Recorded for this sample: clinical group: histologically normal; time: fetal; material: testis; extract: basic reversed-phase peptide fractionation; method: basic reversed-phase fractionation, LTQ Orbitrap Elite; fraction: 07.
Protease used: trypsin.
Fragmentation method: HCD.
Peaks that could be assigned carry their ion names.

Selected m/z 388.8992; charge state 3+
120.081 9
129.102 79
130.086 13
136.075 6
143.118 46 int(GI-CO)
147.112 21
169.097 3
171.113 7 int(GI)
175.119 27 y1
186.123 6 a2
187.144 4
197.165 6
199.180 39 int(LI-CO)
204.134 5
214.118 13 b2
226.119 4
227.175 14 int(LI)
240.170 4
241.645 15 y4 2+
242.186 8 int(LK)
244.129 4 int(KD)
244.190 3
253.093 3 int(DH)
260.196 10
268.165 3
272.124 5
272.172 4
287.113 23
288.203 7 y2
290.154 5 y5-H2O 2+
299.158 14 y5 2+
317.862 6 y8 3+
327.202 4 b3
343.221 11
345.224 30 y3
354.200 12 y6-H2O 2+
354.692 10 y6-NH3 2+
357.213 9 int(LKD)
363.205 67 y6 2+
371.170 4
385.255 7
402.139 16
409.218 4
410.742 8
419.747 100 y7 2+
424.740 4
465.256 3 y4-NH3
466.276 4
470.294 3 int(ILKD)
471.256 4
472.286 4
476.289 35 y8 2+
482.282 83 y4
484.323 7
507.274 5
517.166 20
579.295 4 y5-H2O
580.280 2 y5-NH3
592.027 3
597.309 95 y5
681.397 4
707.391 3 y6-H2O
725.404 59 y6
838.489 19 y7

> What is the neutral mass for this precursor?
1163.676 Da, found by subtracting 1.00728 from the m/z and multiplying the difference by 3.

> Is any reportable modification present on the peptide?
Yes, list carbamylation on the N-terminus.

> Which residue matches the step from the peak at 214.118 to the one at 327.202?
Measured gap 113.084 versus residue mass 113.084: a match to leucine or isoleucine (L/I).

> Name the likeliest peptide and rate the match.
(carb)-GLILKDHGIR
Conf.: 99%
Other possibilities: none close